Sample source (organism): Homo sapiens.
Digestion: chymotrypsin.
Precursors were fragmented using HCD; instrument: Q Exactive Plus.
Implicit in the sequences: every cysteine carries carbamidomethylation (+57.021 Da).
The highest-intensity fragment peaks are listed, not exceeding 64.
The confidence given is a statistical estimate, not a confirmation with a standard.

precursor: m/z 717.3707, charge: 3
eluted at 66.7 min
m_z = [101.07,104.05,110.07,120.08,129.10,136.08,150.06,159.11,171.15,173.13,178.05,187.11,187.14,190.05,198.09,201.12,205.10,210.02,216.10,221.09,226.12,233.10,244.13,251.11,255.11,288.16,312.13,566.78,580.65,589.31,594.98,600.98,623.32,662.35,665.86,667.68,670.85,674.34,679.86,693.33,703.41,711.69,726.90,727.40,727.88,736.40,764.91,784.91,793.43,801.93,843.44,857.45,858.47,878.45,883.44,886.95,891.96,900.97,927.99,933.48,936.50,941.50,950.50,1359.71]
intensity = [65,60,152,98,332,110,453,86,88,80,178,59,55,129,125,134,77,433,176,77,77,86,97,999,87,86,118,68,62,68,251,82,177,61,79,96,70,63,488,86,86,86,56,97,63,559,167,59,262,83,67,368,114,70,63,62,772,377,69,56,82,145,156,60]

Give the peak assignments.
150.06,y1 +M
251.11,y2 +T
216.10,b2 +NT
693.33,b6
566.78,b10^2
623.32,b11^2 +I
679.86,b12^2 +L
736.40,b13^2 +I
764.91,b14^2 +G
793.43,b15^2 +G
857.45,b16^2 +Q
900.97,b17^2 +S
950.50,b18^2 +V
233.10,y2-18
198.09,b2-18
670.85,b12-18^2
727.40,b13-18^2
727.88,b13-17^2
784.91,b15-17^2
891.96,b17-18^2
941.50,b18-18^2
711.69,parent-17^3
159.11,int(SV-28)
173.13,int(VT-28)
187.11,int(SV)
201.12,int(VT)
244.13,int(DK)
288.16,int(SVT)
101.07,imm. Q
104.05,imm. M
110.07,imm. H

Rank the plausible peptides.
1. NTDKPHPRGEILIGGQSVTM - 0.99

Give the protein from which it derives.
Fatty acid CoA ligase Acsl3 (ACSL3, O95573), residues 518 to 537.

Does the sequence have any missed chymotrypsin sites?
Cleavage did not occur after L12; the total is 1.